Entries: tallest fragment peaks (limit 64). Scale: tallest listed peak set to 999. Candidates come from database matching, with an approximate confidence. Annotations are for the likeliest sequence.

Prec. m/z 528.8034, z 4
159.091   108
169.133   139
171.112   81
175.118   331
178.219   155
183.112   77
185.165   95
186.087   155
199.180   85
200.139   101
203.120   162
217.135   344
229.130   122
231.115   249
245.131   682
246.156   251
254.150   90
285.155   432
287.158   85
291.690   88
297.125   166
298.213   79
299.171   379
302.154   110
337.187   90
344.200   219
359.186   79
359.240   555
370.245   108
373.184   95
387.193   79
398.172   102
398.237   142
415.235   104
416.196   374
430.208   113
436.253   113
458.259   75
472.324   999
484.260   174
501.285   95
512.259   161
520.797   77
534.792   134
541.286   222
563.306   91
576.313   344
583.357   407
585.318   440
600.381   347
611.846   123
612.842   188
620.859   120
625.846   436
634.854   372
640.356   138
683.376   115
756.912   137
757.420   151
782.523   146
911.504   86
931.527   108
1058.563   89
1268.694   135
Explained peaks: 175.12 [y1 +R] | 246.16 [y2 +A] | 359.24 [y3 +L] | 472.32 [y4 +L] | 600.38 [y5 +Q] | 931.53 [b8] | 534.79 [b9^2+ +H] | 585.32 [b10^2+ +T] | 1268.69 [b11 +V] | 634.85 [b11^2+] | 683.38 [b12^2+ +P] | 756.91 [b13^2+ +F] | 229.13 [y2-NH3] | 583.36 [y5-NH3] | 576.31 [b10-H2O^2+] | 625.85 [b11-H2O^2+] | 298.21 [LLA internal] | 373.18 [PFQ internal] | 757.42 [b13^2+ M+1]
Sequence: KTLQALEFHTVPFQLLAR (99%)
Mods: none | Formula: C99H158N26O25 | Monoisotopic mass: 2111.1891 Da | Mass error: -2.2 ppm | Explained intensity: 44% | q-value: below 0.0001 | Source protein: Galectin-3-binding protein (LGALS3BP, Q08380) | Taxon: Homo sapiens

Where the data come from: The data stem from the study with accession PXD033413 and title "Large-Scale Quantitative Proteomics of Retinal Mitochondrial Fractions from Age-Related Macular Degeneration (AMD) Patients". Species sampled: Homo sapiens. Conditions of this sample: material: retinal pigment epithelium, organelle-enriched fraction; clinical group: no AMD (Minnesota Grading System stage 1). Proteins were cut into peptides with trypsin. Mass spectrometer: Orbitrap Fusion Lumos.